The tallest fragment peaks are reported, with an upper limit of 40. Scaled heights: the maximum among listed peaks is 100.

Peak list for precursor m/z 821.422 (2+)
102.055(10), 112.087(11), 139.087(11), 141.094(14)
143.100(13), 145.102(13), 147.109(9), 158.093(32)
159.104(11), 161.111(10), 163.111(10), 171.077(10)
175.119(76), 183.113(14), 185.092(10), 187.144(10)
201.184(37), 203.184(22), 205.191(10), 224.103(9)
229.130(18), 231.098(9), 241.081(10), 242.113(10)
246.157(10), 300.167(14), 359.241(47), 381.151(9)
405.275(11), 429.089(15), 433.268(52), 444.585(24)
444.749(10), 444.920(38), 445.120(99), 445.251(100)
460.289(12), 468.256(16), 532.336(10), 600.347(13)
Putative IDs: {"[iTRAQ8plex]-QVSTEEGM[Oxidation]TLAR": "99%"}
Chemical formula: C60[13C]7H116N19[15N]O25S
Matched intensity: 35%
Bonds covered: 6 of 11
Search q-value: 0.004
Protein: GTP-binding protein Rit2 (Rit2, Q5BJQ5)
Location: 142-153
Precursor neutral mass: 1640.829 Da
Residues whose order the peaks leave open: S3-M8
Peak labels:
102.055(10) = immonium E, 112.087(11) = immonium R-NH3, 139.087(11) = n/a, 141.094(14) = n/a
143.100(13) = n/a, 145.102(13) = n/a, 147.109(9) = n/a, 158.093(32) = y1-NH3
159.104(11) = n/a, 161.111(10) = n/a, 163.111(10) = n/a, 171.077(10) = n/a
175.119(76) = y1, 183.113(14) = n/a, 185.092(10) = n/a, 187.144(10) = n/a
201.184(37) = n/a, 203.184(22) = n/a, 205.191(10) = n/a, 224.103(9) = n/a
229.130(18) = y2-NH3, 231.098(9) = n/a, 241.081(10) = n/a, 242.113(10) = n/a
246.157(10) = y2, 300.167(14) = n/a, 359.241(47) = y3, 381.151(9) = n/a
405.275(11) = a1, 429.089(15) = n/a, 433.268(52) = b1, 444.585(24) = n/a
444.749(10) = n/a, 444.920(38) = n/a, 445.120(99) = n/a, 445.251(100) = n/a
460.289(12) = y4, 468.256(16) = n/a, 532.336(10) = b2, 600.347(13) = y6-CH4SO

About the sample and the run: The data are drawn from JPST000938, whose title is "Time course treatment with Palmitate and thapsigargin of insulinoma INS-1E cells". The sample derives from Rattus rattus. The sample: material: INS-1E insulinoma cells; strain: INS-1E. Enzymatic digestion was performed using trypsin. Fragmentation was carried out by HCD, with LTQ Orbitrap Velos as the instrument.